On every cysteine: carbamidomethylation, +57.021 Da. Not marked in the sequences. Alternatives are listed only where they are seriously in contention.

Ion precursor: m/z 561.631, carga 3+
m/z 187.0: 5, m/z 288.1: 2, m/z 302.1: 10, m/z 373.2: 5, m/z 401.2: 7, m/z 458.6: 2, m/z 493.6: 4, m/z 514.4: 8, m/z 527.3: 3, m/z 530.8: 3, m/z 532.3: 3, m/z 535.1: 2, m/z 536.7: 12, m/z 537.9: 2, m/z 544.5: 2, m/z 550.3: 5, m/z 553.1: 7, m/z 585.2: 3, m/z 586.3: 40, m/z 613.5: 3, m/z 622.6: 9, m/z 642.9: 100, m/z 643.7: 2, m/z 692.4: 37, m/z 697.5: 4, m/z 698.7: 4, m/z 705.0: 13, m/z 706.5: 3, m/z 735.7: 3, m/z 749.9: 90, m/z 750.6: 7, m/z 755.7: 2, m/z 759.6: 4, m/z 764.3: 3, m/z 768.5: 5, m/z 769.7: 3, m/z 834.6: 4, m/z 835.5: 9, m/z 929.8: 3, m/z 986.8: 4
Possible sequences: unassigned
Measured neutral mass: 1681.871 Da

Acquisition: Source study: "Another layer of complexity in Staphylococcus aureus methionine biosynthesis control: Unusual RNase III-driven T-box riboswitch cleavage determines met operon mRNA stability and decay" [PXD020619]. The sample was obtained from Staphylococcus aureus subsp. aureus str. Newman. For digestion, trypsin was used. Frag. method: CID. Fragment m/z values are accurate only to about 0.5.